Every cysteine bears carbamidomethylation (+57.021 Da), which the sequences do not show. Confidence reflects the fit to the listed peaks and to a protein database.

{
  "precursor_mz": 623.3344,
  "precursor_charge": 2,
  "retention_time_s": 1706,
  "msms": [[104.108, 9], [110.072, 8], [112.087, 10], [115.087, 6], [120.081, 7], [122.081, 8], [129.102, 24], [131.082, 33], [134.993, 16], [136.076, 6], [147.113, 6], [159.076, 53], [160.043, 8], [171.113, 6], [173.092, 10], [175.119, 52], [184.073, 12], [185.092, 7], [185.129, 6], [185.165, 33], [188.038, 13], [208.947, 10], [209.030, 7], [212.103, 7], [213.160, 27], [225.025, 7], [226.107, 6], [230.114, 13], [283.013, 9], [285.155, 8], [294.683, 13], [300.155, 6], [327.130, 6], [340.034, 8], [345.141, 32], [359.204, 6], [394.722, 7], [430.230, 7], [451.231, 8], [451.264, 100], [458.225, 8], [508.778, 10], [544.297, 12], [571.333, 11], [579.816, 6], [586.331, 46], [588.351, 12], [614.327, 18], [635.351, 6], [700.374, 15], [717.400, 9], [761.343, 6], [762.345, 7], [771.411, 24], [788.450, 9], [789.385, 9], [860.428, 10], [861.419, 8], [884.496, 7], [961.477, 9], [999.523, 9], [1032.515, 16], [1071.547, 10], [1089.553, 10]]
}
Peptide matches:
1) SAADLAESGLRR (confidence 99%)
Mods: none
Molecular formula: C50H88N18O19
Calculated monoisotopic mass: 1244.6473 Da
Mass error: +5.6 ppm
Bonds covered: 7 of 11
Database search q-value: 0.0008
Order not fixed by the main ion series: E7-R11
Peak identities: immonium R-NH3 112.09; a_2+ 131.08; b_2+ 159.08; int. GL 171.11; y_1+ 175.12; int. LA 185.13; b_3-H2O+ 212.10; b_3+ 230.11; int. ADL 300.16; b_4-H2O+ 327.13; b_4+ 345.14; y_6++ 359.20; y_7++ 394.72; a_5+ 430.23; y_8++ 451.26; b_5+ 458.23; y_9++ 508.78; y_10++ 544.30; y_5-NH3+ 571.33; y_11++ 579.82; precursor-H2O++ 614.33; y_6-NH3+ 700.37; y_6+ 717.40; y_7-NH3+ 771.41; y_8-NH3+ 884.50; y_9-NH3+ 999.52; b_11+ 1071.55

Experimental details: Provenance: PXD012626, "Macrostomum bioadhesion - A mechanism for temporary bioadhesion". The biological source of the sample is Macrostomum lignano. Conditions of this sample: strain: DV1. Enzymatic digestion was performed using trypsin. How were the spectra acquired? On Q Exactive, using HCD.